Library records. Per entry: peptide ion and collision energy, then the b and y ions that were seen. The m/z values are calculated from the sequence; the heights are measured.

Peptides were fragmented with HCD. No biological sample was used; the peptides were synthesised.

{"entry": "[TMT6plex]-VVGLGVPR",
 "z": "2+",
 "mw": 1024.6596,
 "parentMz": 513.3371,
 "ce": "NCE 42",
 "peak_mz": [175.12,271.18,272.17,329.24,371.24,428.26,428.31,485.33,541.35,655.43,697.44,754.50],
 "h": [351,11,468,585,32,53,192,383,43,1000,362,181],
 "assignment": ["y1","y5^2+","y2","b1","y3","y4","b2","b3","y5","b5","y7","b6"]}

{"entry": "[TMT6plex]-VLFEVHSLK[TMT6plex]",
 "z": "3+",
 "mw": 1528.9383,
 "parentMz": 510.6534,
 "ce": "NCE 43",
 "peak_mz": [329.24,357.23,376.28,442.32,477.78,489.36,521.30,576.39,589.39,713.45,718.43,812.52,817.50],
 "h": [660,160,720,810,40,460,20,930,570,120,1000,20,190],
 "assignment": ["b1","y4^2+","y1","b2","b6^2+","y2","b7^2+","y3","b3","y4","b4","y5","b5"]}

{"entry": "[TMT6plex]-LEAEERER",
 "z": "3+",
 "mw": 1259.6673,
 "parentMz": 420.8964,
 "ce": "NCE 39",
 "peak_mz": [175.12,230.63,295.16,304.16,343.25,395.20,459.72,472.30,479.26,543.33,672.38,801.42],
 "h": [1000,260,930,280,350,330,120,700,90,320,320,60],
 "assignment": ["y1","y3^2+","y4^2+","y2","b1","y6^2+","y7^2+","b2","b6^2+","b3","b4","b5"]}

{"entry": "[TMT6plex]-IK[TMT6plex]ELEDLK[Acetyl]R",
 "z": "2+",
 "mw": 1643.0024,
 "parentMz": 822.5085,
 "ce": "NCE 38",
 "peak_mz": [175.12,343.25,345.22,458.31,471.82,536.34,573.34,593.86,650.40,651.38,700.51,702.38,735.45,815.46,829.55,942.64,944.50,1071.68,1186.71,1299.79],
 "h": [590,160,70,1000,40,60,190,380,80,70,80,40,160,120,140,50,50,100,390,40],
 "assignment": ["y1","b1","y2","y3","b4^2+","b5^2+","y4","b6^2+","b7^2+","y8^2+","b2","y5","b8^2+","y6","b3","b4","y7","b5","b6","b7"]}